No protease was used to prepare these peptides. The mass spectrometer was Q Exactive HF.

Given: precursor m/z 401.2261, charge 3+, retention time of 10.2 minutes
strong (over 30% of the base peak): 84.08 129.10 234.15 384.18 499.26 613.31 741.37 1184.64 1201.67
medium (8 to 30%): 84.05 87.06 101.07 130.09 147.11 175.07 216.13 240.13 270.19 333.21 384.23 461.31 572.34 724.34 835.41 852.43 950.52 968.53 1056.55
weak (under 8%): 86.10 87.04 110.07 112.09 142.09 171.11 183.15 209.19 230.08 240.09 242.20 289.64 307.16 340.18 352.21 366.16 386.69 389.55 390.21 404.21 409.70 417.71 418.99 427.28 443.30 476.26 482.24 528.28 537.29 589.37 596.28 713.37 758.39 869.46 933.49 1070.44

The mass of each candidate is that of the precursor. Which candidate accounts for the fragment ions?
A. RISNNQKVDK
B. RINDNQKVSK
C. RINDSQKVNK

Option B. Matched fragment ions of the b and y series: 4 for A, 15 for B and 6 for C.

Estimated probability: 99%
Fragment ions: {"147.11": "y1 +K", "234.15": "y2 +S", "333.21": "y3 +V", "461.31": "y4 +K", "589.37": "y5 +Q", "352.21": "y6++ +N", "270.19": "b2 +RI", "384.23": "b3 +N", "499.26": "b4 +D", "613.31": "b5 +N", "307.16": "b5++", "741.37": "b6 +Q", "869.46": "b7 +K", "968.53": "b8 +V", "528.28": "b9++ +S", "129.10": "y1-H2O", "130.09": "y1-NH3", "216.13": "y2-H2O", "443.30": "y4-H2O", "572.34": "y5-NH3", "482.24": "b4-NH3", "596.28": "b5-NH3", "724.34": "b6-NH3", "852.43": "b7-NH3", "950.52": "b8-H2O", "476.26": "b8-NH3++", "242.20": "a2", "713.37": "a6", "1201.67": "precursor", "230.08": "int. ND", "84.05": "imm. Q-NH3", "84.08": "imm. K-NH3", "86.10": "imm. L/I", "87.06": "imm. N", "101.07": "imm. Q", "112.09": "imm. R-NH3"}